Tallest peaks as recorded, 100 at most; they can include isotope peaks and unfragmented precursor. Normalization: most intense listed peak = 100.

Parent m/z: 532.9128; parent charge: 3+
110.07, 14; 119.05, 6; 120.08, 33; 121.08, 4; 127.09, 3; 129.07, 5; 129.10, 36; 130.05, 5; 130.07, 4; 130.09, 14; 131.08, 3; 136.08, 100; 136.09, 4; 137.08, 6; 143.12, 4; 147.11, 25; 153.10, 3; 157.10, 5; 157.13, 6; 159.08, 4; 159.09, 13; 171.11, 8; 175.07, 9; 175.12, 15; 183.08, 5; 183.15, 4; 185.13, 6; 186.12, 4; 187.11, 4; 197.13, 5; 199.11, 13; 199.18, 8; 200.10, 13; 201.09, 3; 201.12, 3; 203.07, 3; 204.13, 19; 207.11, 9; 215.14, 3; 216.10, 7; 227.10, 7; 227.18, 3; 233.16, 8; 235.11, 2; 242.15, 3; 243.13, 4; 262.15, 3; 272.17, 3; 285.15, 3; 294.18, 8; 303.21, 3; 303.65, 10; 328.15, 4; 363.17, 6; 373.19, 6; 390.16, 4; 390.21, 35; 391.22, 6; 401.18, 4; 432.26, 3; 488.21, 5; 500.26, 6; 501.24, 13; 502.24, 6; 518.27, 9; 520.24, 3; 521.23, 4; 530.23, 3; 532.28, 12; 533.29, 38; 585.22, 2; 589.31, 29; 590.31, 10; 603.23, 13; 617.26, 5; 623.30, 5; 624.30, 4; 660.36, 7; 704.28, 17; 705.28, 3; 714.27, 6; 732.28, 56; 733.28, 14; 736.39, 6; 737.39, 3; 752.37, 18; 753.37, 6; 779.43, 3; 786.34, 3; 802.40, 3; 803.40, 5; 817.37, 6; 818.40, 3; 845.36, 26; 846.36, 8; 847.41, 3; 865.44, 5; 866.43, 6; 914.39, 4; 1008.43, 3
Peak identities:
129.10,y1-H2O
130.09,y1-NH3
136.08,imm. Y
137.08,imm. Y isotope
147.11,y1
159.09,imm. W
175.07,a2
186.12,y2-H2O
187.11,y2-NH3
200.10,int AQ
203.07,b2
204.13,y2
207.11,int YA-CO
215.14,int EL-CO
235.11,int YA
243.13,int EL
363.17,int YAQ
373.19,y3-NH3
390.21,y3
391.22,y3 isotope
401.18,int ERD
488.21,b4
500.26,y4-H2O
501.24,y4-NH3
518.27,y4
585.22,b5-H2O
589.31,y5
590.31,y5 isotope
603.23,b5
704.28,a6
705.28,a6 isotope
714.27,b6-H2O
732.28,b6
733.28,b6 isotope
752.37,y6
753.37,y6 isotope
817.37,a7
845.36,b7
846.36,b7 isotope
1008.43,b8
Leading candidate: DSERDELYAQWGK 0.99
Modifications: none
Molecular formula: C69H101N19O25
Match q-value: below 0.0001
Protein match: BUD13 homolog (BUD13, Q9BRD0)
Location: 487-499
Observed mass: 1595.717 Da
Order not shown by the fragments: D1-S2, E3-R4

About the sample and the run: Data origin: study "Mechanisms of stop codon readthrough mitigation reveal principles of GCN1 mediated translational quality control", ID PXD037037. Species listed for the study: Caenorhabditis elegans and Homo sapiens. The peptides come from proteins digested with trypsin. Mass spectrometer Q Exactive HF, fragmentation HCD.